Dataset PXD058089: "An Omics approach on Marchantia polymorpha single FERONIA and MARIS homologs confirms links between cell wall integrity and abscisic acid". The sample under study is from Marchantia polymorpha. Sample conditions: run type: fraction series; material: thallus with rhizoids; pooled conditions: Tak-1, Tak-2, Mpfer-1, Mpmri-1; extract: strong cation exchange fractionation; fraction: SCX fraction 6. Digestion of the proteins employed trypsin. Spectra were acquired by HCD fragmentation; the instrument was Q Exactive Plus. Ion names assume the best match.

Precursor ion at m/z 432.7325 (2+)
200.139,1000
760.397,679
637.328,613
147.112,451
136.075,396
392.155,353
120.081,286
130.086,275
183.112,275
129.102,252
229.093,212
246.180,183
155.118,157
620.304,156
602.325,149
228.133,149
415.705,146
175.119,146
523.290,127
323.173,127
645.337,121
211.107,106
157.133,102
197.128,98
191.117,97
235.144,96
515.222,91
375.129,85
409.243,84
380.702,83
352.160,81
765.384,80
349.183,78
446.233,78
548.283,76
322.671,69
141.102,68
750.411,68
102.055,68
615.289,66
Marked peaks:
147.112  y(1) +K
246.180  y(2) +V
409.243  y(3) +Y
523.290  y(4) +N
637.328  y(5) +N
750.411  y(6) +L
228.133  b(2) +NL
129.102  y(1)-18
130.086  y(1)-17
620.304  y(5)-17
211.107  b(2)-17
200.139  a(2)
229.093  int. NN
392.155  int. NNY
136.075  Imm-Y
Likeliest peptide: NLNNYVK (prob. 99%)
Theoretical neutral mass: 863.4501 Da
Intensity explained: 57%
Order taken from the database: none